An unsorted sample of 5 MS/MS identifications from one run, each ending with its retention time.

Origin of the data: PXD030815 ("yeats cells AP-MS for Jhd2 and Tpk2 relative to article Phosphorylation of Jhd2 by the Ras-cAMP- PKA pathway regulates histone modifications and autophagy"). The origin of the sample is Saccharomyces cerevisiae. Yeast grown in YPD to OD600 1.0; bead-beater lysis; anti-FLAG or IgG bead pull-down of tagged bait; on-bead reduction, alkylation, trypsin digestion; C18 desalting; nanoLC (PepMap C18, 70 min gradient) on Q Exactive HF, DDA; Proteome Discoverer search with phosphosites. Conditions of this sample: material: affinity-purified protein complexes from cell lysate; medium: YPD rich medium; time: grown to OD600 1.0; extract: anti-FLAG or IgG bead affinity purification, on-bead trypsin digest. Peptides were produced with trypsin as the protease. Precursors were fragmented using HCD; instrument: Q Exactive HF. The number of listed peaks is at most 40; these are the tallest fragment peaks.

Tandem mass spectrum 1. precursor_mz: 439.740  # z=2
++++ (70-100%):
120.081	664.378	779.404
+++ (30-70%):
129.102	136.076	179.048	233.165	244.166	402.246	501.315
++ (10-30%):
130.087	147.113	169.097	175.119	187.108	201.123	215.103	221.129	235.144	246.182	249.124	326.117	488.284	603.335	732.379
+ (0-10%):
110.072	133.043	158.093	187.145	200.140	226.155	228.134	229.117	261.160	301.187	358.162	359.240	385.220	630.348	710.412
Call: VDYVQVR, 99%
Peak assignments: 136.076 imm. Y | 158.093 y1-NH3+ | 175.119 y1+ | 187.108 a2+ | 200.140 int. VQ-CO | 215.103 b2+ | 228.134 int. VQ | 385.220 y3-NH3+ | 402.246 y3+ | 501.315 y4+ | 664.378 y5+ | 779.404 y6+
Eluted at 11.0 min

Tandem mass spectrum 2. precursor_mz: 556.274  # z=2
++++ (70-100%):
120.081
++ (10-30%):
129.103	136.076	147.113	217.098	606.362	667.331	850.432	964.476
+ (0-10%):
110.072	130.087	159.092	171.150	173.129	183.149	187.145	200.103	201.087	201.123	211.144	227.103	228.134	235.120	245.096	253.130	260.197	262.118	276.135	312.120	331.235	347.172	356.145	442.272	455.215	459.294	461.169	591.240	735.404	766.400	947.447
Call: FNDEFQAIK, 99%
Peak assignments: 120.081 imm. F | 129.103 y1-H2O+ | 130.087 y1-NH3+ | 147.113 y1+ | 200.103 int. QA | 260.197 y2+ | 262.118 b2+ | 276.135 int. FQ | 331.235 y3+ | 347.172 int. FQA | 459.294 y4+ | 606.362 y5+ | 735.404 y6+ | 850.432 y7+ | 947.447 y8-NH3+ | 964.476 y8+
Eluted at 20.0 min

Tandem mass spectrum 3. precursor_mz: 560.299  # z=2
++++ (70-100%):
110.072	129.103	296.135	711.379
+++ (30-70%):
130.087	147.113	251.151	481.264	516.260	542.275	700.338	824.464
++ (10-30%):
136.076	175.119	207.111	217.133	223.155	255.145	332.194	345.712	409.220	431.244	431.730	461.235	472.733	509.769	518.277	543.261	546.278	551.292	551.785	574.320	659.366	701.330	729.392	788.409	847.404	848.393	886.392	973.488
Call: TGHLHIEGQK, 99%
Peak assignments: 110.072 imm. H | 129.103 y1-H2O+ | 130.087 y1-NH3+ | 147.113 y1+ | 223.155 int. HL-CO | 251.151 int. HL | 296.135 b3+ | 332.194 y3+ | 409.220 b4+ | 461.235 y4+ | 481.264 y8++ | 546.278 b5+ | 551.292 precursor-H2O++ | 551.785 precursor-NH3++ | 574.320 y5+ | 659.366 b6+ | 711.379 y6+ | 788.409 b7+ | 824.464 y7+ | 973.488 b9+
Eluted at 6.2 min

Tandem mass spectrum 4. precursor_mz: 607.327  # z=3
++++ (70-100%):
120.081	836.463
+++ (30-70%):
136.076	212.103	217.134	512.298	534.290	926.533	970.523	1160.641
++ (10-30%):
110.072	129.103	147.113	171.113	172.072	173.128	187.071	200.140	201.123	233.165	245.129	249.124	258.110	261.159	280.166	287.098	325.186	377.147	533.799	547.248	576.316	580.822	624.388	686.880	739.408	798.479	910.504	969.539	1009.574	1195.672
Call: IGNDFLPNLPDLHLNK, 99%
Peak assignments: 110.072 imm. H | 120.081 imm. F | 129.103 y1-H2O+ | 147.113 y1+ | 171.113 b2+ | 261.159 y2+ | 287.098 int. GND | 325.186 int. LPN | 377.147 int. NDF | 547.248 b5+ | 576.316 int. PDLHL | 580.822 y10++ | 624.388 y5+ | 739.408 y6+ | 836.463 y7+ | 1160.641 y10+
Eluted at 45.4 min

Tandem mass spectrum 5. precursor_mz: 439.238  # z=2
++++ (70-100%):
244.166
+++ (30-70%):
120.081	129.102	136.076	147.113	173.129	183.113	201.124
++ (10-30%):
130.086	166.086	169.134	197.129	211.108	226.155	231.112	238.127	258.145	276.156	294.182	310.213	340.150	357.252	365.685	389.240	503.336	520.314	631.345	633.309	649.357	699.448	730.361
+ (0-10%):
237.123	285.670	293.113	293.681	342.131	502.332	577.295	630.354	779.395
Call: EVEYLPK, 99%
Peak assignments: 129.102 y1-H2O+ | 130.086 y1-NH3+ | 136.076 imm. Y | 147.113 y1+ | 201.124 a2+ | 211.108 b2-H2O+ | 226.155 y2-H2O+ | 244.166 y2+ | 293.113 int. EY | 340.150 b3-H2O+ | 357.252 y3+ | 520.314 y4+ | 631.345 y5-H2O+ | 649.357 y5+
Eluted at 12.7 min